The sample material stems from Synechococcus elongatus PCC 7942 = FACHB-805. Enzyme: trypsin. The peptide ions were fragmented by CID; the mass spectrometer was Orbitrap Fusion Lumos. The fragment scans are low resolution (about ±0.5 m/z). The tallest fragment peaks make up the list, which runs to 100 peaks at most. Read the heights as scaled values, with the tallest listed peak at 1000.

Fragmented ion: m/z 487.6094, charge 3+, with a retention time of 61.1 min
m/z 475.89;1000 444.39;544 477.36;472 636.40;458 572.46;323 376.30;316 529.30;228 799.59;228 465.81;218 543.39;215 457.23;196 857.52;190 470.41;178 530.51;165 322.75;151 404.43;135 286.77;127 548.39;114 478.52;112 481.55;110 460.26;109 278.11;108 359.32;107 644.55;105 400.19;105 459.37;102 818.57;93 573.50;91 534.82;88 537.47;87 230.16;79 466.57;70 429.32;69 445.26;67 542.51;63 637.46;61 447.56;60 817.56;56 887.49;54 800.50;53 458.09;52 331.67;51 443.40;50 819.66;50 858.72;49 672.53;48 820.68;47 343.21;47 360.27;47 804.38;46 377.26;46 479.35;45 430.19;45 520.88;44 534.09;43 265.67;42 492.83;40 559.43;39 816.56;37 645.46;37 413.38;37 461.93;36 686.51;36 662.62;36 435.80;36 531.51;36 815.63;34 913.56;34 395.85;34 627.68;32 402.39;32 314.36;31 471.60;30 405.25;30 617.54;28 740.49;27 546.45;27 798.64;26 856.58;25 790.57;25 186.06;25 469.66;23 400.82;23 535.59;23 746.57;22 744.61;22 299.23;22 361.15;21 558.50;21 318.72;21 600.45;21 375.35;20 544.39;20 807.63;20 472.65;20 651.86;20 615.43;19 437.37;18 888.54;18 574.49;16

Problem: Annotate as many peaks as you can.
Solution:
477.36: y2
636.40: b4
376.30: y1
799.59: b5
543.39: b8++
457.23: b6++
322.75: y4-H2O++
404.43: y5-H2O++
548.39: y3
478.52: y2 iso1
460.26: y2-NH3
359.32: y1-NH3
400.19: b5++
459.37: y2-H2O
637.46: b4 iso1
800.50: b5 iso1
377.26: y1 iso1
913.56: b6

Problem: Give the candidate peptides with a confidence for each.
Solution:
- [+229.1629]-GSYVYNATK[+229.1629] 99%

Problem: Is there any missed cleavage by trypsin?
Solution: Count: 0.